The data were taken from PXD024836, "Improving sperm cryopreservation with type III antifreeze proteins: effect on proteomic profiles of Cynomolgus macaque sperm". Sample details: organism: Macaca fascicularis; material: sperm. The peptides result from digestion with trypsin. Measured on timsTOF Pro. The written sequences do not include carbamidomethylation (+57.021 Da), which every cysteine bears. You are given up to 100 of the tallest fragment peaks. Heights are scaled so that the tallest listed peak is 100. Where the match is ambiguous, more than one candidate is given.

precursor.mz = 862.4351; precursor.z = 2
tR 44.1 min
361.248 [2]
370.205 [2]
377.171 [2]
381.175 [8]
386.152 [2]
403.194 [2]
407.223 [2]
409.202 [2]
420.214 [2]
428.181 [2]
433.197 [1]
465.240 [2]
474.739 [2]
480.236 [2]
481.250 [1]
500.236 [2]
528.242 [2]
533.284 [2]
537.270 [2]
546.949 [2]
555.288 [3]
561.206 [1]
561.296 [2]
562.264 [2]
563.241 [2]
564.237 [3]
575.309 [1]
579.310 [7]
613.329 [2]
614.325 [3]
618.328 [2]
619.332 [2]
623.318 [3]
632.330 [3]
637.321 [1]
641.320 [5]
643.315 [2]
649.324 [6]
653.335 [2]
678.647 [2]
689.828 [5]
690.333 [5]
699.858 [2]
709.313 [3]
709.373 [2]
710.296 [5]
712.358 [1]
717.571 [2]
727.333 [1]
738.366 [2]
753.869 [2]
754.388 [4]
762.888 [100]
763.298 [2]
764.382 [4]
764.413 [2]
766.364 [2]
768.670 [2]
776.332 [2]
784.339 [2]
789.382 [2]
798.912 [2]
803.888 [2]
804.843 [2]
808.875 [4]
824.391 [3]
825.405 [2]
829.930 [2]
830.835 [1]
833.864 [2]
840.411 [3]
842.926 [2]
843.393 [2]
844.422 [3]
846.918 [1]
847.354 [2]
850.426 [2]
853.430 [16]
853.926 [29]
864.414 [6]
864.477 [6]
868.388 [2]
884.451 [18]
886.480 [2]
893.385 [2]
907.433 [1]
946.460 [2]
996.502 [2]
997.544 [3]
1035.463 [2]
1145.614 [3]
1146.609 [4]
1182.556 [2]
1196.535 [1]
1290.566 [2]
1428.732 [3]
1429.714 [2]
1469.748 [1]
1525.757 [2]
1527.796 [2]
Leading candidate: QAPPADFIPAHVAFDK - high, 99%
Mods: none; Share of listed intensity explained: 56%; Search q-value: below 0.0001; Measured neutral mass: 1722.856 Da
Peak identities: 762.888 (y14++), 853.926 (precursor-NH3++), 884.451 (y8), 853.430 (precursor-H2O++), 381.175 (int PPAD), 579.310 (y5), 649.324 (b13-H2O++), 710.296 (b7-NH3), 641.320 (int PPADFI), 623.318 (int PAHVAF), 840.411 (b8), 709.313 (b7-H2O), 997.544 (y9), 562.264 (b6-H2O), 409.202 (y3), 480.236 (y4), 563.241 (b6-NH3), 528.242 (int PPADF), 465.240 (b5), 561.296 (y5-H2O), 789.382 (b15++), 727.333 (b7)